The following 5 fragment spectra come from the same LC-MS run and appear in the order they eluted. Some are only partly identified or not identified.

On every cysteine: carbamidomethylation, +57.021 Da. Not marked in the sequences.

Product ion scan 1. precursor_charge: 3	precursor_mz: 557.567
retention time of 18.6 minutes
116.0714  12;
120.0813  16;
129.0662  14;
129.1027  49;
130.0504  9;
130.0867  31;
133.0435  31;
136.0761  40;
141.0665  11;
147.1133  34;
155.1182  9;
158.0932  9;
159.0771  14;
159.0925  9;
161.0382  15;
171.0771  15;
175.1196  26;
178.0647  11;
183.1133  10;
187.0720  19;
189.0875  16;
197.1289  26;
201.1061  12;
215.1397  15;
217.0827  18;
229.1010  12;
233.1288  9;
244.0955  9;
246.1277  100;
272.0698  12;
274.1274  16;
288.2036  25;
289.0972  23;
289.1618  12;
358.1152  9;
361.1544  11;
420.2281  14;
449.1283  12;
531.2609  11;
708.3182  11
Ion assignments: y1-H2O+ (129.10) | y1-NH3+ (130.09) | a1+ (133.04) | y1+ (147.11) | a2+ (246.13) | b3+ (361.15) | y3+ (420.23) | internal CQC (449.13) | y4-NH3+ (531.26) | y5+ (708.32)
Shortlist: {"CISEGEDATCQCLK": "fairly confident, 90%"}
Bond coverage: 4 of 13

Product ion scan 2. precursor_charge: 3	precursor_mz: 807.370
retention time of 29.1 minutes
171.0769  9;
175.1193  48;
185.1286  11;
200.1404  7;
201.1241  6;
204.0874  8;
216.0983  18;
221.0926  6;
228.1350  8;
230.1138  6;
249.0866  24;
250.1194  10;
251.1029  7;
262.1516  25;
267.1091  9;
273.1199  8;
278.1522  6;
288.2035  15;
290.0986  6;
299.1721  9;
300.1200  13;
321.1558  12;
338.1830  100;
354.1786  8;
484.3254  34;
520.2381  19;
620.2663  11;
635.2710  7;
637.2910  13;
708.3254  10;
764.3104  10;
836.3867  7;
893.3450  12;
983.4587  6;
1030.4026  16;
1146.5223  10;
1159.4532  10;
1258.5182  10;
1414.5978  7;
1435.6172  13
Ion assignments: y1+ (175.12) | b2+ (185.13) | y2+ (262.15) | internal SQG (273.12) | b3+ (299.17) | y4+ (520.24) | y5+ (635.27) | y6+ (764.31) | y7+ (893.35) | y8+ (1030.40) | y9+ (1159.45) | y10+ (1258.52) | y12+ (1414.60)
Shortlist: {"LANYTN(+0.98)LSQGVVEHEEDEESR": "tentative, 60%", "LANYTNLSQ(+0.98)GVVEHEEDEESR": "doubtful, 25%", "LANYTNLSQGVVEHEEDEESR selected as M+1": "doubtful, 10%"}

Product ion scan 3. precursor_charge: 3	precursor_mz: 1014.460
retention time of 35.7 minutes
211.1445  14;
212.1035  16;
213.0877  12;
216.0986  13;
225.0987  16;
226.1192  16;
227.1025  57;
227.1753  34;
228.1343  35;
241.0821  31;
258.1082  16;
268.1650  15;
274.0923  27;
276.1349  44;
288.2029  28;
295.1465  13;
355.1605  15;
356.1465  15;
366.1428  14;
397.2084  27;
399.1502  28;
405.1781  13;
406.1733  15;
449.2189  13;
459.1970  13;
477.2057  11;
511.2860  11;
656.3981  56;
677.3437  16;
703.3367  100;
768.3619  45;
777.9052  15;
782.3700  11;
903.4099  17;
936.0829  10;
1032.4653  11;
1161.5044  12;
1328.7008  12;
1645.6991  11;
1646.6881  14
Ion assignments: internal GPG (212.10) | internal PGA (226.12) | b2+ (227.18) | internal GAE (258.11) | y2-NH3+ (295.15) | internal PGAE (355.16) | internal PEE (356.15) | internal FQE (405.18) | y5+ (703.34) | y7+ (903.41) | y8+ (1032.47) | y9+ (1161.50) | y13+ (1645.70)
Shortlist: {"ILFQEAPNGPGAEAPEEEEEAEPYMHR selected as M+1": "doubtful, 30%", "ILFQEAPN(+0.98)GPGAEAPEEEEEAEPYMHR": "doubtful, 25%", "something unlisted": "tentative, 45%"}

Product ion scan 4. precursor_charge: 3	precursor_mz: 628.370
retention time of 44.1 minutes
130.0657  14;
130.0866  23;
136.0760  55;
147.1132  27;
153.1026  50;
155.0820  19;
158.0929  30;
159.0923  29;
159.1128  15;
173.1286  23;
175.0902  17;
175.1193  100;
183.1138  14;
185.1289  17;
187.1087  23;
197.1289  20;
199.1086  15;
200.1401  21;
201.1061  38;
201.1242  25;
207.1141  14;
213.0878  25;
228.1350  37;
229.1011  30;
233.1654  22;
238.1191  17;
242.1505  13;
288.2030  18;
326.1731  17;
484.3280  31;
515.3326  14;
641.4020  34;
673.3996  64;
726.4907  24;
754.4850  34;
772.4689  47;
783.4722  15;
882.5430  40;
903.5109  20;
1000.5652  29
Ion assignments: y1-NH3+ (158.09) | y1+ (175.12) | a2+ (201.12) | y2+ (288.20) | y4+ (515.33) | y6+ (673.40) | y7+ (772.47) | y8+ (903.51) | y9+ (1000.57)
Shortlist: {"(+42.01)-VSLKTALQPMVSALNIR": "fairly confident, 90%"}
Bond coverage: 7 of 16

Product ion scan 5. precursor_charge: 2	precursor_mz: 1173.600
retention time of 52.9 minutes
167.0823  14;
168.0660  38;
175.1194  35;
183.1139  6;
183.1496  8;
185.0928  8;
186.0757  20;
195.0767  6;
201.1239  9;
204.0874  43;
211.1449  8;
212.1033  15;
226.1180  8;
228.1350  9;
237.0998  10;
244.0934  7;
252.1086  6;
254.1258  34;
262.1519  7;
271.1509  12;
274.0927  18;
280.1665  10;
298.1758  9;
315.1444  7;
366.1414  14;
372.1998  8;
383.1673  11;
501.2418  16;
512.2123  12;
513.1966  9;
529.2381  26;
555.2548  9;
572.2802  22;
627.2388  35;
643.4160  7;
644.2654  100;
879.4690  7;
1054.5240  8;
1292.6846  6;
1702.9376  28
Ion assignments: internal PS-H2O (167.08) | y1+ (175.12) | internal SL-H2O (183.11) | internal PS (185.09) | internal SL (201.12) | internal QV (228.14) | b2-NH3+ (254.13) | b2+ (271.15) | internal PSL-H2O (280.17) | internal PSL (298.18) | internal WQ (315.14) | a3+ (372.20) | b3-NH3+ (383.17) | a4+ (501.24) | b4-NH3+ (512.21) | b4+ (529.24) | b5-NH3+ (627.24) | b5+ (644.27) | y9+ (879.47) | b9+ (1054.52) | y12+ (1292.68) | y16+ (1702.94)
Shortlist: {"NREEDPSLLWQVFGSATGLAR": "fairly confident, 90%"}
Bond coverage: 6 of 20

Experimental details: Origin (species): Homo sapiens. The sample: material: urinary exosomes. Digest: trypsin. The peptide ions were fragmented by HCD.